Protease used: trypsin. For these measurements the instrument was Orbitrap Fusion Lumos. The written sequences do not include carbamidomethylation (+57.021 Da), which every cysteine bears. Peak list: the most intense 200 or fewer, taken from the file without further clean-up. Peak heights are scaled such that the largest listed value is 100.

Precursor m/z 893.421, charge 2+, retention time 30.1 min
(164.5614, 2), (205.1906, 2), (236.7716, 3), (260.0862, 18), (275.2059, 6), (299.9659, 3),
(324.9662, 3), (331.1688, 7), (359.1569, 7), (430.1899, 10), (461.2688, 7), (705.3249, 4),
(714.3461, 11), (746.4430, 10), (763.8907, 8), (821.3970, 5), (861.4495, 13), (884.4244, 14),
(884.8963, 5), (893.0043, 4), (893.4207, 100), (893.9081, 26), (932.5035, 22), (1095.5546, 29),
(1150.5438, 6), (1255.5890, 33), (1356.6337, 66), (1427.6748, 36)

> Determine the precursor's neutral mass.
Evaluating 2 × (m/z − 1.00728) gives 1784.827 Da.

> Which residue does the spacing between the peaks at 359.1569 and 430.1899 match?
For a gap of 71.0330, the match is alanine (A), with residue mass 71.0371.

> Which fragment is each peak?
  275.2059 y2
  461.2688 y4
  746.4430 y7
  861.4495 y8
  932.5035 y9
  1095.5546 y10
  1255.5890 y11
  1356.6337 y12
  1427.6748 y13
  714.3461 y13++
  763.8907 y14++
  821.3970 y15++
  260.0862 b3
  359.1569 b4
  430.1899 b5
  705.3249 y13-H2O++
  884.4244 precursor-H2O++
  884.8963 precursor-NH3++
  893.4207 precursor++

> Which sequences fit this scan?
SGDVATCYADATLADKK 99%